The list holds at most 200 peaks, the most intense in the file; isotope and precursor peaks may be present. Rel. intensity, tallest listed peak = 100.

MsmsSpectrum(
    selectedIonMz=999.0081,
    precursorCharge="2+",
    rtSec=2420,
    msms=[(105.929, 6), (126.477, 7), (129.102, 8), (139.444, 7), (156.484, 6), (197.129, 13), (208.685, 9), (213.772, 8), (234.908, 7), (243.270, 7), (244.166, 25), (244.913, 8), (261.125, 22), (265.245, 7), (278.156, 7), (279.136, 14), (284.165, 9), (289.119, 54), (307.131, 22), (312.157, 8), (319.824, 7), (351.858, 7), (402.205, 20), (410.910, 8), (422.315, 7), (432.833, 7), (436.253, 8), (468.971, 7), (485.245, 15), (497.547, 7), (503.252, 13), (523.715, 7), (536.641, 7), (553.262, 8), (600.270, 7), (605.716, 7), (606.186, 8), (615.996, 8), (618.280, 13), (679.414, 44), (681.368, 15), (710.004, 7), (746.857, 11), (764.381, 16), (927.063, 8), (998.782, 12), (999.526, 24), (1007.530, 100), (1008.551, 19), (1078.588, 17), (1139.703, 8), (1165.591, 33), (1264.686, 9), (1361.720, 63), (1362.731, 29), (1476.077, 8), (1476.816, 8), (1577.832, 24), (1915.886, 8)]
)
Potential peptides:
- [+42.0106]-TYITDPVSAPC[+57.0215]APPLQPK [0.90]
Modifications: acetylation on the N-terminus and carbamidomethylation on C11
Elemental formula: C90H141N21O28S
Calculated monoisotopic mass: 1995.9976 Da
Error: +2.0 ppm
Share of listed intensity explained: 60%
Order not fixed by the main ion series: T1-Y2, T4-D5, P10-A12, P13-Q16, P17-K18
Identified fragments:
ion	m/z
y(1)-H2O	129.102
int PV	197.129
y(2)	244.166
a(2)	279.136
b(2)-H2O	289.119
b(2)	307.131
int DPV	312.157
b(3)-H2O	402.205
int PPLQ	436.253
b(4)-H2O	503.252
b(5)-H2O	618.280
y(6)	679.414
y(13)(2+)	681.368
y(9)	1007.530
y(10)	1078.588
y(11)	1165.591
y(12)	1264.686
y(13)	1361.720
y(13) iso1	1362.731
y(15)	1577.832

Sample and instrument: The material is from Homo sapiens. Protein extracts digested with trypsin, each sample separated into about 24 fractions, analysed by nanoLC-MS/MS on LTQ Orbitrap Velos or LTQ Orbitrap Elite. Proteins were digested with trypsin. Acquired with HCD fragmentation.